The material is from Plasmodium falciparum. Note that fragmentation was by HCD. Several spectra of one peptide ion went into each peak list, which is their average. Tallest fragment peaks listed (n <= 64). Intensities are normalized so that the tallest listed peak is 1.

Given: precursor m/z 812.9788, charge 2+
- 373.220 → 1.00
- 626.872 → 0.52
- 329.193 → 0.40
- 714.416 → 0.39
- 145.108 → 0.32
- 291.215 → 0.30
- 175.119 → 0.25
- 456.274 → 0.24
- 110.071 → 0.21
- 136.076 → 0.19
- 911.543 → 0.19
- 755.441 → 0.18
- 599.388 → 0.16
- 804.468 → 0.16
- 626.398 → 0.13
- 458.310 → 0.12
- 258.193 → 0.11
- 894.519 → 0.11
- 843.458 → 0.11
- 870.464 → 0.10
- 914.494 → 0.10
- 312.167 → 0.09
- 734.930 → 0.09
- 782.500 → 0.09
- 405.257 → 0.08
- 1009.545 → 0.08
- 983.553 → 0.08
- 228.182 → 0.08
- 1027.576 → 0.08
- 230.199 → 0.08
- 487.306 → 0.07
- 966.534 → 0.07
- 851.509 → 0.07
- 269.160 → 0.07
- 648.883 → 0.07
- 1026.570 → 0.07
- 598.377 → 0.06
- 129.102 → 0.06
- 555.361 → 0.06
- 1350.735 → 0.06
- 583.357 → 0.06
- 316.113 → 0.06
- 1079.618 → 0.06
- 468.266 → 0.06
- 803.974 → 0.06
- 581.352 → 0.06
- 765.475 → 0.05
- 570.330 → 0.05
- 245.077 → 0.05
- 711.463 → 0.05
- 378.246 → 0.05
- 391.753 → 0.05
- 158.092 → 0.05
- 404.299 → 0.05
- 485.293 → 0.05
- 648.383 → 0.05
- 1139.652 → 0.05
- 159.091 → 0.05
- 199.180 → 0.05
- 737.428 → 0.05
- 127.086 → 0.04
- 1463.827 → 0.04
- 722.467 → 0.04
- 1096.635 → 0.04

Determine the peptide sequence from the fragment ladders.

Precursor neutral mass is 1623.943 Da (m/z 812.9788, charge state 2+).

In the y series, reading runs from the C-terminus and begins at water plus a proton (19.018):
y1 175.119: +156.101 = R
y3 329.193: +154.074 = a gap (could be G + P, in either order)
y4 485.293: +156.100 = R
y5 598.377: +113.084 = L/I
y6 711.463: +113.086 = L/I
y7 782.500: +71.037 = A
y8 911.543: +129.043 = E
y9 1026.570: +115.027 = D
y10 1139.652: +113.082 = L/I
From the end of the y ladder to the whole peptide (MH+): 485.30 = an unassigned stretch

Here is the b series, read from the N-terminus and starting from a proton (1.007):
b1 258.193: +257.186 = L/I with the terminal +144.10
b2 373.220: +115.027 = D
b4 599.388: +226.168 = a gap consistent with L/I + L/I
b5 714.416: +115.028 = D
b6 843.458: +129.042 = E
b7 914.494: +71.036 = A
b8 1027.576: +113.082 = L/I

The complement of y 1139.652 lies 113.09 from b 373.220: L/I

Sequence with mass gaps: [iTRAQ4plex]-LDLLDEALLR<gap 154.074>R. I and L are not distinguished.

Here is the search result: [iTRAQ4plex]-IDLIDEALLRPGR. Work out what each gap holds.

154.074: PG, 154.074 by calculation
The whole peptide comes to 1623.943 Da, against 1623.943 measured.

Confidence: 99%
Assignments: 175.12 y1, 329.19 y3, 485.29 y4, 598.38 y5, 711.46 y6, 782.50 y7, 391.75 y7²⁺, 911.54 y8, 456.27 y8²⁺, 1026.57 y9, 1139.65 y10, 570.33 y10²⁺, 626.87 y11²⁺, 258.19 b1, 373.22 b2, 599.39 b4, 714.42 b5, 843.46 b6, 914.49 b7, 1027.58 b8, 648.88 b10²⁺, 158.09 y1-NH3, 312.17 y3-NH3, 468.27 y4-NH3, 581.35 y5-NH3, 765.48 y7-NH3, 894.52 y8-NH3, 1350.74 y12-NH3, 230.20 a1, 458.31 a3, 803.97 parent-H2O²⁺, 804.47 parent-NH3²⁺, 245.08 DE internal, 316.11 DEA internal, 145.11 whole tag